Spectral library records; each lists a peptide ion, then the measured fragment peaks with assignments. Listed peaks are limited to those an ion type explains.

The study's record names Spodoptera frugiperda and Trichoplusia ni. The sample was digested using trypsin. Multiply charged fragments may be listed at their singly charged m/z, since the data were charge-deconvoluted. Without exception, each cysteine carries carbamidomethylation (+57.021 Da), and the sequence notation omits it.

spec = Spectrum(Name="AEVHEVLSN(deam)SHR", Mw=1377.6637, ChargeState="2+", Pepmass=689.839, data=[(267.108, 86, "int. HE"), (399.210, 117, "y3"), (540.265, 320, "y9^2+"), (566.259, 120, "b5"), (589.798, 92, "y10^2+"), (714.355, 101, "y6"), (813.425, 311, "y7"), (942.468, 419, "y8"), (1378.672, 999, "parent")])
Confidence in the match: 95%

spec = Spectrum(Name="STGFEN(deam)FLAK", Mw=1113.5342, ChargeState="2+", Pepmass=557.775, data=[(120.081, 134, "imm. F"), (129.103, 86, "y1-18"), (130.086, 39, "y1-17"), (147.113, 118, "y1"), (161.093, 364, "a2"), (171.077, 128, "b2-18"), (177.102, 114, "int. GF-28"), (189.087, 253, "b2"), (205.097, 43, "int. GF"), (218.150, 149, "y2"), (228.098, 194, "b3-18"), (246.108, 43, "b3"), (331.233, 157, "y3"), (376.186, 40, "int. N(deam)FL"), (392.145, 48, "int. FEN(deam)"), (478.304, 284, "y4"), (548.772, 57, "parent-18^2+"), (593.331, 350, "y5"), (722.373, 380, "y6"), (869.443, 207, "y7"), (926.463, 999, "y8")])
Confidence in the match: 99%

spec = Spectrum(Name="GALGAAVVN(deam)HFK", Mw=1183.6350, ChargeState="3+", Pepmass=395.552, data=[(129.066, 463, "b2"), (129.103, 588, "y1-18"), (147.113, 130, "y1"), (200.103, 559, "int. GAA"), (242.150, 294, "b3"), (271.176, 242, "a4"), (294.181, 289, "y2"), (299.172, 175, "b4"), (313.188, 110, "int. ALGA"), (352.160, 202, "int. VN(deam)H"), (400.162, 99, "int. N(deam)HF"), (431.241, 602, "y3"), (499.228, 173, "int. VN(deam)HF"), (528.254, 192, "y4-18"), (546.267, 779, "y4"), (645.336, 999, "y5"), (744.406, 380, "y6"), (815.443, 275, "y7"), (943.498, 116, "y9")])
Confidence in the match: 99%